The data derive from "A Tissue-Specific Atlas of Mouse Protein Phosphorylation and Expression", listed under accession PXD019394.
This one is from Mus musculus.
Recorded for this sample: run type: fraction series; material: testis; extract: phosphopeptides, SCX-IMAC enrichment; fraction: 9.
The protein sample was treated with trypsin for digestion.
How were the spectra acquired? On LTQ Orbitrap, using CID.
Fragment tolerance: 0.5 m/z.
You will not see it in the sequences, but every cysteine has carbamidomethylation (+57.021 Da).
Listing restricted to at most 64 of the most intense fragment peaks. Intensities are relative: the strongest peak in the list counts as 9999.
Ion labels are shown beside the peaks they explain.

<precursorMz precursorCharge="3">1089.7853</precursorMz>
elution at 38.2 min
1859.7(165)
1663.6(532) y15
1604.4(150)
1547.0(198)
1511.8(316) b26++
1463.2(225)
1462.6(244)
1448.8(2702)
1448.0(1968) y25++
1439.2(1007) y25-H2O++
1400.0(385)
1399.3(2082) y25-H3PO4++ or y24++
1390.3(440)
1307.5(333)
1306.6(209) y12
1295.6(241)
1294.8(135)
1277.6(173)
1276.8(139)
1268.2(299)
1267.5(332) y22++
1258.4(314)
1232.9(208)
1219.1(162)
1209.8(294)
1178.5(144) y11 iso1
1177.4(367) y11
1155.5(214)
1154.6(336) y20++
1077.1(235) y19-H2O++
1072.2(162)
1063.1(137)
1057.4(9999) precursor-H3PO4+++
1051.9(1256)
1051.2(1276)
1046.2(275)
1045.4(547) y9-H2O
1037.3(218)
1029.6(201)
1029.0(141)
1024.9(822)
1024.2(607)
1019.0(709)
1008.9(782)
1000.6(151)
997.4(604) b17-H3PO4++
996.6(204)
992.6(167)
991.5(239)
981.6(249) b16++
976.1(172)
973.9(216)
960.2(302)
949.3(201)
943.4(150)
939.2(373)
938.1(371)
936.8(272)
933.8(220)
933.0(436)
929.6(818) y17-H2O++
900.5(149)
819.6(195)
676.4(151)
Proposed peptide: LMKPPS(+79.97)PEHQS(+79.97)PDTQQEGGEEEEAMVAR
How sure: 95%
Modified residues: phosphorylation on S6 and phosphorylation on S11 | Explained intensity: 53% | Backbone bonds with an ion: 7 of 27 | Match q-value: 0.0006 | Protein match: ATPase MORC2A (Morc2a, Q69ZX6) | Protein positions: 849-876 | Organism: Mus musculus | Measured neutral mass: 3266.334 Da